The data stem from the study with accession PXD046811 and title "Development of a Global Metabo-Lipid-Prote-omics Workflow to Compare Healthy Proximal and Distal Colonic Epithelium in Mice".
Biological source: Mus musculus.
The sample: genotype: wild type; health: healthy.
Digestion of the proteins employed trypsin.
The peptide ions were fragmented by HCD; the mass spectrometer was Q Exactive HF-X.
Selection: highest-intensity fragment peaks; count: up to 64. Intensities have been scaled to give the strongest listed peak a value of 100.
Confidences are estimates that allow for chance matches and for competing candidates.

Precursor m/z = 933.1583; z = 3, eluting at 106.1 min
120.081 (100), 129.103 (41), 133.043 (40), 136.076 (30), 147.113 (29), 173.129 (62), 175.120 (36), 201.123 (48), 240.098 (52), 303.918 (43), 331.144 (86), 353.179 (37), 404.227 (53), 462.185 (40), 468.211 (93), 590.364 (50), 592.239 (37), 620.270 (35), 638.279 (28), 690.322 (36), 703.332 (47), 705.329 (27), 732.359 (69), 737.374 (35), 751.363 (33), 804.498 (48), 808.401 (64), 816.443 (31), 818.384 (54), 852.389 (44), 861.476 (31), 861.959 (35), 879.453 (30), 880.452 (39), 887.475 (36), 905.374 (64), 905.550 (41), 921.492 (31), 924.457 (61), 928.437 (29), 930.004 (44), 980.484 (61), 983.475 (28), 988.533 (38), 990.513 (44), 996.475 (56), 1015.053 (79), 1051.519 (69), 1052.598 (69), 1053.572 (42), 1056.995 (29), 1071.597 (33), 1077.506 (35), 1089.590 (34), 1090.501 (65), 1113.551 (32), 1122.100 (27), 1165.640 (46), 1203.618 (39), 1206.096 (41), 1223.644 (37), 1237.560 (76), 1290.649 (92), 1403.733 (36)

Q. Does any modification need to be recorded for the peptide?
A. Yes, report cyclisation to pyroglutamate on the N-terminus and carbamidomethylation on C13.

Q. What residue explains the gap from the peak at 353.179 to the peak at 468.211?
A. Peak-to-peak difference 115.032; matches aspartate (D), residue mass 115.027.

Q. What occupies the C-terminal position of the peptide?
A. It is arginine (R).

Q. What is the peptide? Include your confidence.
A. [Gln->pyro-Glu]-QQLDSTIGIHPVC[Carbamidomethyl]AEIFTTLSVTKR
Est. probability: 99%
Next best: none

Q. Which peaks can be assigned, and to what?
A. 120.081 [immonium F]; 468.211 [b4]; 1015.053 [y18++]; 1052.598 [y9]; 240.098 [b2]; 590.364 [y5]; 804.498 [y7]; 1165.640 [y21++]; 930.004 [y16++]; 905.550 [y8]; 133.043 [immonium C(cam)]; 353.179 [b3]; 175.120 [y1]; 1071.597 [y19++]; 751.363 [b7-H2O]; 921.492 [y16-NH3++]; 861.476 [y15++]; 638.279 [b6-H2O]; 1122.100 [y20++]
Probably co-isolated: AVC[Carbamidomethyl]MLSNTTAIAEAWAR, 2+, precursor 932.95. Ions: 331.144 [b3]; 462.185 [b4]; 816.443 [y7]; 887.475 [y8]; 1203.618 [y11]; 1290.649 [y12]; 1403.733 [y13]